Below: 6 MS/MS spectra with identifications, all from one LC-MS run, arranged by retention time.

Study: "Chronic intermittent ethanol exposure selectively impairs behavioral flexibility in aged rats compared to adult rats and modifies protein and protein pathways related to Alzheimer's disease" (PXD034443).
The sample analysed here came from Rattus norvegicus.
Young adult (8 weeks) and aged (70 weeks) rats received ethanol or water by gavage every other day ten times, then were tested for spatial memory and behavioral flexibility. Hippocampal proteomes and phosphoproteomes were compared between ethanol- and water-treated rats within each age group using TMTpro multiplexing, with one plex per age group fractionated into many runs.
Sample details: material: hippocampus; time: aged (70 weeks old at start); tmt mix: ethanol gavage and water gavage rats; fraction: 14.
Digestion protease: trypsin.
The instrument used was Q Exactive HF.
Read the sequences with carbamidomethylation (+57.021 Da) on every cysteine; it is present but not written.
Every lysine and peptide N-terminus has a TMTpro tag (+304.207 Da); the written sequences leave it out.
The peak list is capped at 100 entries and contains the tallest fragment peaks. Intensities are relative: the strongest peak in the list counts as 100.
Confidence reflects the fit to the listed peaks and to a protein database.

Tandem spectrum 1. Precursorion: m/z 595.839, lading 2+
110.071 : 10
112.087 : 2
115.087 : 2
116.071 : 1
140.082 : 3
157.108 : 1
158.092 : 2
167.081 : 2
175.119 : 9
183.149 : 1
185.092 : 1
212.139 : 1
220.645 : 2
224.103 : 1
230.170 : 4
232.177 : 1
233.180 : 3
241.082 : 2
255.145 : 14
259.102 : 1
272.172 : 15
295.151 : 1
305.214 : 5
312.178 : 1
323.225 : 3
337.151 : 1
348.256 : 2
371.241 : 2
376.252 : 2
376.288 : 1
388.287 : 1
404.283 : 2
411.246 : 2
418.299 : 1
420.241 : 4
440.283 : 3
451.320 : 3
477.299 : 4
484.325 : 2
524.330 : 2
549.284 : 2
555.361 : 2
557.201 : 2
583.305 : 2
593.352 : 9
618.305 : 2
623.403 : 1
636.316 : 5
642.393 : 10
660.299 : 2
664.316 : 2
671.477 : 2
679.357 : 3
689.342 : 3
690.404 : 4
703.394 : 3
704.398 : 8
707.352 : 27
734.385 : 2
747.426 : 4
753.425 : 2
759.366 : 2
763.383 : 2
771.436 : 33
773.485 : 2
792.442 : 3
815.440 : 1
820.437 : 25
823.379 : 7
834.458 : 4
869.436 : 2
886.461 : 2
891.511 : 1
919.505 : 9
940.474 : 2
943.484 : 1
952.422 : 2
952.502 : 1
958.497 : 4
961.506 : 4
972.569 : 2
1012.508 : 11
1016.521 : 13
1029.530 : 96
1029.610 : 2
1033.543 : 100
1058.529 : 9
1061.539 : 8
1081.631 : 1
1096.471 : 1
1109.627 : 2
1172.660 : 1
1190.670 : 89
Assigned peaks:
y1 +R: 175.12
y2 +P: 272.17
y3 +V: 371.24
y4 +L: 484.33
y5 +A: 555.36
y6 +S: 642.39
y7 +E: 771.44
b1 +D: 420.24
b2 +E: 549.28
b3 +S: 636.32
b4 +A: 707.35
b5 +L: 820.44
b6 +V: 919.51
y1-H2O: 157.11
y1-NH3: 158.09
y2-NH3: 255.15
y7-H2O: 753.43
b3-H2O: 618.31
b4-H2O: 689.34
a4: 679.36
a5: 792.44
a6: 891.51
prec: 1190.67
immonium R-NH3: 112.09
intact tag: 305.21
ID: DESALVPR
Assignment confidence: 99%
PTMs: only the fixed ones
Elemental formula: C45[13C]7H88N12[15N]2O17
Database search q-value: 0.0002
From protein: Disks large-associated protein 1 (Dlgap1, P97836)
Neutral mass: 1189.663 Da

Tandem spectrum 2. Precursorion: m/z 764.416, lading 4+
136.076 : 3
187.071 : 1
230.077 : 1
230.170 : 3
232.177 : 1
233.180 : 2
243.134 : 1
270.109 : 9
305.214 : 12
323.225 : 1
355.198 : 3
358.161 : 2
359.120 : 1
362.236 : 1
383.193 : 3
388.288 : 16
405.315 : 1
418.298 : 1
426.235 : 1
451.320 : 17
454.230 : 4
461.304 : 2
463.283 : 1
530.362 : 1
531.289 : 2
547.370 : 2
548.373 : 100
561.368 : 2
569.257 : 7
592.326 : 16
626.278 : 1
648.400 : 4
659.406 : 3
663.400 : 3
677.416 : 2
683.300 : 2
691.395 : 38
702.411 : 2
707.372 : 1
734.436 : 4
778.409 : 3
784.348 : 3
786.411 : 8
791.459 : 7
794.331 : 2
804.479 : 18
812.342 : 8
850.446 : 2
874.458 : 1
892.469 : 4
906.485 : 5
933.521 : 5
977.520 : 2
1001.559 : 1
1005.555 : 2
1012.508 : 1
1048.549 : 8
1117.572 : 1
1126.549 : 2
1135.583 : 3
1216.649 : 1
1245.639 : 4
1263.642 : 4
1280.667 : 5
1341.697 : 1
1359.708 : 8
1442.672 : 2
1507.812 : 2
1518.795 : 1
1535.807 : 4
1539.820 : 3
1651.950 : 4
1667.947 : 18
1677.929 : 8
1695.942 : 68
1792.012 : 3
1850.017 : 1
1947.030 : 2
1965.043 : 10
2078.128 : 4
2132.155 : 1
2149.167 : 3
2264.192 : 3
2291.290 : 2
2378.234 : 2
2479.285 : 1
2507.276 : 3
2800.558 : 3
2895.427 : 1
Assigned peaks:
y1 +K: 451.32
y2 +P: 548.37
y3 +E: 677.42
y4 +G: 734.44
y5 +G: 791.46
y6 +D: 906.49
y7 +A: 977.52
y11: 1359.71
y12 +K: 1792.01
b1 +G: 362.24
b2 +T: 463.28
b3 +E: 592.33
b4 +V: 691.40
b5 +I: 804.48
b6 +E: 933.52
b7 +D: 1048.55
b8 +S: 1135.58
b9 +Q: 1263.64
b10 +K: 1695.94
b12 +PG: 1850.02
b13 +D: 1965.04
b14 +L: 2078.13
b15 +A: 2149.17
b16 +D: 2264.19
b18 +GG: 2378.23
b19 +E: 2507.28
y2-H2O: 530.36
y3-H2O: 659.41
y11-H2O: 1341.70
b8-H2O: 1117.57
b9-H2O: 1245.64
b10-H2O: 1677.93
b13-H2O: 1947.03
b15-NH3: 2132.16
a4: 663.40
a10: 1667.95
a19: 2479.29
internal AD: 187.07
internal DGG: 230.08
internal IE: 243.13
internal PGD: 270.11
internal IED: 358.16
internal DGGE: 359.12
internal PGDL: 383.19
internal PGDLA: 454.23
internal QK: 561.37
internal PGDLAD: 569.26
internal SQK: 648.40
internal KPGD: 702.41
intact tag: 305.21
ID: GTEVIEDSQKPGDLADGGEPK
Assignment confidence: 99%
PTMs: only the fixed ones
Elemental formula: C113[13C]21H219N27[15N]6O46
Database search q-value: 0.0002
From protein: RCG63141 (Chd9nb, A6KD87)
Neutral mass: 3053.635 Da

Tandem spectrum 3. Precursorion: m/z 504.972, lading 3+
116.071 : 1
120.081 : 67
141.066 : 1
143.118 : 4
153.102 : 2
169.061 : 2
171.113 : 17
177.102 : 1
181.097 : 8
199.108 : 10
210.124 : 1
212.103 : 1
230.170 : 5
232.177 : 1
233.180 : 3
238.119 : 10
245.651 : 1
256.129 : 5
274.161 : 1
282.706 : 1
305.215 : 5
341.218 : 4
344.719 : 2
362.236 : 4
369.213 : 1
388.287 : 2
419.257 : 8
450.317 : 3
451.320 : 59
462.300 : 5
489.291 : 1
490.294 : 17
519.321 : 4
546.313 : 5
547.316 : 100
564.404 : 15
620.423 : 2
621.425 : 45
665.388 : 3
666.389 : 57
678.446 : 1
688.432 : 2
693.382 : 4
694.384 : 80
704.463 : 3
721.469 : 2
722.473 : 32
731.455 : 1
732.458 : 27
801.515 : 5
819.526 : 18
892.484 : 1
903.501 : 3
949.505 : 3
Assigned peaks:
y1 +K: 451.32
y2 +L: 564.40
y2++: 282.71
y3 +G: 621.43
y4 +T: 722.47
y5 +P: 819.53
b1 +G: 362.24
b2 +G: 419.26
b3 +A: 490.29
b4 +G: 547.32
b5 +F: 694.38
b7 +PT: 892.48
b8 +G: 949.51
y4-H2O: 704.46
y5-H2O: 801.52
a3: 462.30
a4: 519.32
a5: 666.39
internal GL-CO: 143.12
internal GL: 171.11
internal PT-H2O: 181.10
internal PT: 199.11
internal PTG-H2O: 238.12
internal PTG: 256.13
internal PTGL: 369.21
immonium F: 120.08
intact tag: 305.22
ID: GGAGFPTGLK
Assignment confidence: 99%
PTMs: only the fixed ones
Elemental formula: C57[13C]14H115N13[15N]4O18
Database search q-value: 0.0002
From protein: NADH dehydrogenase [ubiquinone] flavoprotein 1, mitochondrial (Ndufv1, A0A8I6ALF5)
Neutral mass: 1511.894 Da

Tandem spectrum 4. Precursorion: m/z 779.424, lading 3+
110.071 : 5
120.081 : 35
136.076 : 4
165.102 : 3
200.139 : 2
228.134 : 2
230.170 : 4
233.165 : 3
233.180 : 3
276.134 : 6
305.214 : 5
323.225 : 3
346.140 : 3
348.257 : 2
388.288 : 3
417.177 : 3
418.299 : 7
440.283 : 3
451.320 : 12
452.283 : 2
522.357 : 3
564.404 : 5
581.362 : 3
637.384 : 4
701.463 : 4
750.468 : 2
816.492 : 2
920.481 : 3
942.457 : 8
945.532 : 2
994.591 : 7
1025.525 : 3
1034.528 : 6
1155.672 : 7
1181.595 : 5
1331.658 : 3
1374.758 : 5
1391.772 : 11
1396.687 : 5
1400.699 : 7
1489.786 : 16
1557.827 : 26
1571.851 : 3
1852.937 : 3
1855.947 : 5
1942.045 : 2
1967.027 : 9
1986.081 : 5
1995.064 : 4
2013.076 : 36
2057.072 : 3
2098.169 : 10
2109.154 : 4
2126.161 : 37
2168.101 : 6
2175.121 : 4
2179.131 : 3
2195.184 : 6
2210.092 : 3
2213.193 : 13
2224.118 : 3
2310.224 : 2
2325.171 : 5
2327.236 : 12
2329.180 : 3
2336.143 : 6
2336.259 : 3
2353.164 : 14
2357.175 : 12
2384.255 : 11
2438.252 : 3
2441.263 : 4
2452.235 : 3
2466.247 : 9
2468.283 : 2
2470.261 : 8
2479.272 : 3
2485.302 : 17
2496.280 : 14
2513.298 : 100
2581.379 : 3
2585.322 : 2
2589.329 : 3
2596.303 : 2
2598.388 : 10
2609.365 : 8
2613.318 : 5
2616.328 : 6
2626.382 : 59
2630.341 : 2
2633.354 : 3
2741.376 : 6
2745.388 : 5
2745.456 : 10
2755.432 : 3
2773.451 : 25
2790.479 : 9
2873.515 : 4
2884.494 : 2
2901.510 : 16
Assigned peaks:
y1 +K: 451.32
y2 +L: 564.40
y3 +H: 701.46
y4 +D: 816.49
y5 +E: 945.53
y7 +PL: 1155.67
b1 +F: 452.28
b5: 920.48
b6 +N: 1034.53
b7 +F: 1181.60
prec: 2336.26
immonium H: 110.07
immonium F: 120.08
immonium Y: 136.08
intact tag: 305.21
ID: FFTYGNFPLEDHLK
Assignment confidence: 90%
PTMs: only the fixed ones
Elemental formula: C100[13C]14H164N20[15N]4O28
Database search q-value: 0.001
From protein: Presequence protease, mitochondrial (Pitrm1, A0A0G2K6D5)
Neutral mass: 2335.250 Da

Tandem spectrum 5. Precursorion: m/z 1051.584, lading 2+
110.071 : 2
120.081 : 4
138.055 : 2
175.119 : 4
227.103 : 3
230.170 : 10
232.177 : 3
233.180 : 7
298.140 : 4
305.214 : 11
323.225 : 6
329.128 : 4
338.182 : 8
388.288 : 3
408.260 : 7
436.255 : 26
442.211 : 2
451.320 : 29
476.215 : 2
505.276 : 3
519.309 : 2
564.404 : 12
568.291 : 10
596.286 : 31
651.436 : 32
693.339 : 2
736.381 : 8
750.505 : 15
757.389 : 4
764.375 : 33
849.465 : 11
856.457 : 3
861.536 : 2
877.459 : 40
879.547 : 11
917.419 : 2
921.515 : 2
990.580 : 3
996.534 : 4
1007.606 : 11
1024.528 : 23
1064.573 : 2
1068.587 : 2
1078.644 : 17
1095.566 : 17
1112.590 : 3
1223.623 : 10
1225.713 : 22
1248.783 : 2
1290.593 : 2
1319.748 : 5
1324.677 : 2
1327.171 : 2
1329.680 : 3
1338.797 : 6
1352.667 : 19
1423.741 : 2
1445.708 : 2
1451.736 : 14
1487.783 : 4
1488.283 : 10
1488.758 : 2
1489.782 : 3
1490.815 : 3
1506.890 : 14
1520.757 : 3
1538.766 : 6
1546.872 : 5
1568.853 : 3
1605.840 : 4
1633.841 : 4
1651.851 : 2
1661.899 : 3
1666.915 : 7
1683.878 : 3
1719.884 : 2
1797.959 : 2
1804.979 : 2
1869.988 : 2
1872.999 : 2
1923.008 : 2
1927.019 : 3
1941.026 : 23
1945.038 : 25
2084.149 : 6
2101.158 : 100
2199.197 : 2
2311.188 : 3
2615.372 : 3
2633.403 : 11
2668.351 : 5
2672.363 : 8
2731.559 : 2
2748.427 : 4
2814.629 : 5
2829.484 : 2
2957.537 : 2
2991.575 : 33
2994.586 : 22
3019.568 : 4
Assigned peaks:
y1 +K: 451.32
y2 +L: 564.40
y3 +S: 651.44
y4 +V: 750.51
y5 +E: 879.55
y6 +Q: 1007.61
y7 +A: 1078.64
y8 +F: 1225.71
y9 +I: 1338.80
y11 +PA: 1506.89
y12 +C: 1666.92
b1 +M: 436.26
b2 +C: 596.29
b3 +P: 693.34
b4 +A: 764.38
b5 +I: 877.46
b6 +F: 1024.53
b7 +A: 1095.57
b8 +Q: 1223.62
b9 +E: 1352.67
b10 +V: 1451.74
b11 +S: 1538.77
b12 +L: 1651.85
y5-H2O: 861.54
y6-NH3: 990.58
b11-H2O: 1520.76
b12-H2O: 1633.84
a1: 408.26
a2: 568.29
a4: 736.38
a5: 849.47
a6: 996.53
a9: 1324.68
a10: 1423.74
internal CPA: 329.13
internal CPAI: 442.21
internal FAQE: 476.22
immonium F: 120.08
intact tag: 305.21
ID: MCPAIFAQEVSLK
Assignment confidence: 99%
PTMs: only the fixed ones
Elemental formula: C82[13C]14H158N18[15N]4O25S2
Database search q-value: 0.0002
From protein: Phosphatidylinositol-specific phospholipase C, X domain containing 3 (Plcxd3, D4A1H2)
Neutral mass: 2101.153 Da

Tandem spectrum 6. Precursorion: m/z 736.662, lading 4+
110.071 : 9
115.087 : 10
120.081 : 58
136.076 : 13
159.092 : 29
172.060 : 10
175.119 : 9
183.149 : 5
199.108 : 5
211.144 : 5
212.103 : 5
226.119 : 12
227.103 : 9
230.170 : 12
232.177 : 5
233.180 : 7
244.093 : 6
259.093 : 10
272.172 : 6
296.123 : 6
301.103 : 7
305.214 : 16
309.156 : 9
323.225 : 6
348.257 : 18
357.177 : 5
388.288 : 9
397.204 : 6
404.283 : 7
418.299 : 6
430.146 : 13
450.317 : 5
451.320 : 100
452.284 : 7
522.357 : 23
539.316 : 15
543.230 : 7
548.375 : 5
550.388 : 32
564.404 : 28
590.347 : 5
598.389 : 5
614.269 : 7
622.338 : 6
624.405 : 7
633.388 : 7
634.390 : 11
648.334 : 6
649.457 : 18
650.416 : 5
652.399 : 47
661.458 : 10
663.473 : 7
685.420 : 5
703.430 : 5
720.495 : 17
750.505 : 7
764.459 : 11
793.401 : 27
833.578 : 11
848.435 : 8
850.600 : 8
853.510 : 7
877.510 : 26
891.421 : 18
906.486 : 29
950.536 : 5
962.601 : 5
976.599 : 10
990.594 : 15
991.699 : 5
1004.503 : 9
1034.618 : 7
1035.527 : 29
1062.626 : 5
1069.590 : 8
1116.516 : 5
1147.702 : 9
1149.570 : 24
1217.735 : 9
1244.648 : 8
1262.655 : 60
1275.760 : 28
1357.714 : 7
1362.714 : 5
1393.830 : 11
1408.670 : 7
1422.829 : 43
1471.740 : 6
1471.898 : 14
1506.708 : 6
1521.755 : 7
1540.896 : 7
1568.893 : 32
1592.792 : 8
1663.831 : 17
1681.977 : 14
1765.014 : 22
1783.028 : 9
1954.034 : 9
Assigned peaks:
y1 +K: 451.32
y2 +A: 522.36
y3 +Q: 650.42
y4 +N: 764.46
y5 +W: 950.54
y14: 1954.03
b1 +F: 452.28
b2 +S: 539.32
b3 +L: 652.40
b5 +PQ: 877.51
b6 +L: 990.59
y3-NH3: 633.39
b3-H2O: 634.39
a3: 624.41
a6: 962.60
internal PPN: 309.16
internal QDL: 357.18
internal PPNPLE: 648.33
immonium F: 120.08
immonium W: 159.09
intact tag: 305.21
ID: FSLPQLPPNPLEQDLWNQAK
Assignment confidence: 99%
PTMs: only the fixed ones
Elemental formula: C124[13C]14H213N29[15N]4O37
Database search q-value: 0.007
From protein: BBSome complex member BBS1 (Bbs1, A6HZ05)
Neutral mass: 2942.619 Da